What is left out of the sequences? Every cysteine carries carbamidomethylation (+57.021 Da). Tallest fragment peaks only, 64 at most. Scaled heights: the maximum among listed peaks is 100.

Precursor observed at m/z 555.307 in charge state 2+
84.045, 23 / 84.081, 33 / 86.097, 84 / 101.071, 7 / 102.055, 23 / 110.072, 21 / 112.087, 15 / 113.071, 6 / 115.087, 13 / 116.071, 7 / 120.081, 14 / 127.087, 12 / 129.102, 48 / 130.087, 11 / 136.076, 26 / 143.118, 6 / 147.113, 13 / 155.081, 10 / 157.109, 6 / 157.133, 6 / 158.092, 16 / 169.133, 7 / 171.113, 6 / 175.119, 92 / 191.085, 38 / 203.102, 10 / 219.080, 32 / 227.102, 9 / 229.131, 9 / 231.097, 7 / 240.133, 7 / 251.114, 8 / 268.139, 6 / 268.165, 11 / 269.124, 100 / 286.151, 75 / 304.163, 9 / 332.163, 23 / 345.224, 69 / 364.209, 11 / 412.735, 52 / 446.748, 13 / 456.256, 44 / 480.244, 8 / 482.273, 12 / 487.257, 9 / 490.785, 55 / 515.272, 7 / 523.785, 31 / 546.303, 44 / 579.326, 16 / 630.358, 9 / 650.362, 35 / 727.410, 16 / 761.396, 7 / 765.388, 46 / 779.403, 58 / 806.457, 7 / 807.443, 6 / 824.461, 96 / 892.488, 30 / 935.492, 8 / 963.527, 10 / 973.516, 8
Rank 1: ERPPGLDVAR
Assignment confidence: high, 99%
Other contenders: none in contention
PTMs: none
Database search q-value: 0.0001
Precursor neutral mass: 1108.599 Da
Order not shown by the fragments: G5-L6, V8-A9
Peak assignments:
269.124,b2-NH3
824.461,y8
175.119,y1
86.097,imm. L/I
286.151,b2
345.224,y3
490.785,y9(2+)
412.735,y8(2+)
765.388,b7
546.303,precursor-H2O(2+)
650.362,b6
84.045,imm. E-H2O
102.055,a1
727.410,y7
158.092,y1-NH3
112.087,imm. R-NH3
482.273,y9-NH3(2+)
127.087,int. PG-CO
364.209,y7(2+)
268.165,int. PGL
155.081,int. PG
963.527,y9-NH3
229.131,y2-NH3
630.358,y6
935.492,b9
480.244,int. PPGLD
806.457,y8-H2O
143.118,int. GL-CO
157.109,y1-H2O
268.139,b2-H2O
807.443,y8-NH3
171.113,int. GL

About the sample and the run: Sample organism: Moorella thermoacetica ATCC 39073. Conditions of this sample: strain: ATCC 39073; material: spores; treatment: sporulation at 55 °C; medium: meat liver agar; extract: total spore protein extract. Proteolysis was carried out with trypsin. The instrument was Exactive Plus, and the fragmentation method was HCD.